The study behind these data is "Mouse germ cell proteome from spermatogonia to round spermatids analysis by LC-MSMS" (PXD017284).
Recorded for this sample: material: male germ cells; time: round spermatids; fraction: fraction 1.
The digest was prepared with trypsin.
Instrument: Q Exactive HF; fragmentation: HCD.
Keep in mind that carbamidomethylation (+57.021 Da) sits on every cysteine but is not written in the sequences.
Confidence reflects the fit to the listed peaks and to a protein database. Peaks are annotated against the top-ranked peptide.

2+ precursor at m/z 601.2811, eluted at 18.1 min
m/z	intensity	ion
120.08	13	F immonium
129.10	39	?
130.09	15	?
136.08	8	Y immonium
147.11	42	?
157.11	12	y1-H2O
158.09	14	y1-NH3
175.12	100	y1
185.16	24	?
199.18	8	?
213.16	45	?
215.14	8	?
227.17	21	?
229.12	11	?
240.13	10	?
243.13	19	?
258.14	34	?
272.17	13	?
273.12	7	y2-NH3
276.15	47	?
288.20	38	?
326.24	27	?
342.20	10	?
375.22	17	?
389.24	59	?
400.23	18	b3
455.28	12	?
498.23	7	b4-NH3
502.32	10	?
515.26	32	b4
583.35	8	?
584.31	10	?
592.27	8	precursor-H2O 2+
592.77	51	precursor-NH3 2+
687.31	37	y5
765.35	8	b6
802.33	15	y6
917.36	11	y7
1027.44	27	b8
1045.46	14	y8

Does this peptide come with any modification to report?
No, none.

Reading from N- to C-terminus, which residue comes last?
R, arginine.

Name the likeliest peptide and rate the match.
RKDDSYFDR - almost certain, 99%

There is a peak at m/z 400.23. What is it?
Assignment for m/z 400.23: b3, i.e. the first 3 residues (RKD), charge 1+.

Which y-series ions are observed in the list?
y1, y5, y6, y7 and y8.

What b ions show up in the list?
b3, b4, b6 and b8.